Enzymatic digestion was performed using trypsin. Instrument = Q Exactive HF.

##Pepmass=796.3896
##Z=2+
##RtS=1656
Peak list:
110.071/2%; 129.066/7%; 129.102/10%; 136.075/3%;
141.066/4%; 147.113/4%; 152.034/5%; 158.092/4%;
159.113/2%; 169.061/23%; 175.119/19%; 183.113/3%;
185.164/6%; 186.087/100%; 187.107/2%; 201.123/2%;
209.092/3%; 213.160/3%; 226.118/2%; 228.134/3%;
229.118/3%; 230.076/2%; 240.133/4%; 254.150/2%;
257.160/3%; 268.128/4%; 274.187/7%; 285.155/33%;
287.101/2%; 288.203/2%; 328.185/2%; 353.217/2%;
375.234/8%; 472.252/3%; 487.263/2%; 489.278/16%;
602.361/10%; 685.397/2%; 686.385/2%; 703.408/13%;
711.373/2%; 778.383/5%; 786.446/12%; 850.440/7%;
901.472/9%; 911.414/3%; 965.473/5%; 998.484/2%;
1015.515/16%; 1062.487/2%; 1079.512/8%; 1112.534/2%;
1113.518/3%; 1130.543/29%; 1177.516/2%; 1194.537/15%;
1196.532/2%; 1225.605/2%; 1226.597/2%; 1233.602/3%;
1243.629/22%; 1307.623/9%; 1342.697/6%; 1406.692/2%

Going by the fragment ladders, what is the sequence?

The precursor is at m/z 796.3896, its charge is 2+, and its neutral mass is 1590.765 Da.

y series (read from the C-terminus; start 19.018, water plus a proton):
y1 175.119: +156.101 = R
y2 274.187: +99.068 = V
y3 375.234: +101.047 = T
y4 489.278: +114.044 = N
y5 602.361: +113.083 = L/I
y6 703.408: +101.047 = T
y7 850.440: +147.032 = M(+15.99)
y8 965.473: +115.033 = D
y9 1079.512: +114.039 = N
y10 1194.537: +115.025 = D
y11 1307.623: +113.086 = L/I
y12 1406.692: +99.069 = V
The gap from the last y ion to the whole peptide (MH+) is 185.08, which corresponds to a gap, perhaps A + N, or G + Q

b series (read from the N-terminus; start 1.007, a proton):
b2 186.087: +185.080 = a gap, perhaps A + N, or G + Q
b3 285.155: +99.068 = V

What the steps support is <gap 185.080>VLDNDM[+15.9949]TLNTVR; they leave the rest open. Mass does not tell L from I, so L stands for either.

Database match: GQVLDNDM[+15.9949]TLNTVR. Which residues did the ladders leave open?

GQ accounts for the 185.080 gap (calc. 185.080).
The whole peptide comes to 1590.767 Da, against 1590.765 measured.

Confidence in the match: 99%
What each peak is:
a2	158.092
b2-NH3	169.061
y1	175.119
int. TV-H2O	183.113
int. VL-CO	185.164
b2	186.087
int. TV	201.123
int. VL	213.160
int. QV	228.134
int. LD	229.118
int. DN	230.076
a3	257.160
b3-NH3	268.128
y2	274.187
b3	285.155
int. VLD	328.185
y3	375.234
y4-NH3	472.252
y4	489.278
y5	602.361
y6-H2O	685.397
y6-NH3	686.385
y6	703.408
y7-CH4SO	786.446
y7	850.440
y8-CH4SO	901.472
y8	965.473
y9-CH4SO	1015.515
y9-NH3	1062.487
y9	1079.512
y10-CH4SO	1130.543
y10-NH3	1177.516
y10	1194.537
y11-CH4SO	1243.629
y11	1307.623
y12-CH4SO	1342.697
y12	1406.692